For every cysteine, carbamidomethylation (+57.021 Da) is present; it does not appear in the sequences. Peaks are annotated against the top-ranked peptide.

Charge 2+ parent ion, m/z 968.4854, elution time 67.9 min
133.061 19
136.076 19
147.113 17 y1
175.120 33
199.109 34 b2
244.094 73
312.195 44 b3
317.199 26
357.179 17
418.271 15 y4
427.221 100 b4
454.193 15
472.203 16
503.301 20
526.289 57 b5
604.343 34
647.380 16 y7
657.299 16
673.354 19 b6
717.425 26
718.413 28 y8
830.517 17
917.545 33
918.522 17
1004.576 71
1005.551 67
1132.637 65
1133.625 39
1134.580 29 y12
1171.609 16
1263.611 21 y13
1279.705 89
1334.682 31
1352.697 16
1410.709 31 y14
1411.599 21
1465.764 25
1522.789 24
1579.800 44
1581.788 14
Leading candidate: [Formyl]-AVLDVFEEGTEASAATAVK
Confidence: 90%
Modifications: formylation on the N-terminus | Elemental formula: C84H134N20O32 | Calculated monoisotopic mass: 1934.9473 Da | Precursor error: +4.6 ppm | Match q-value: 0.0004 | Protein: Alpha-1-antichymotrypsin (SERPINA3, P01011) | Measured neutral mass: 1934.956 Da | Stretches of unproven order: A1-V2, E8-E11, S13-A15, T16-V18

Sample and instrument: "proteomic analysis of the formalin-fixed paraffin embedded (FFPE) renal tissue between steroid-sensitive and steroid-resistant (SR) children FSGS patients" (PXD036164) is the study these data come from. The sample was prepared from Homo sapiens. The proteins underwent trypsin digestion. Instrument and fragmentation method: Q Exactive HF, HCD.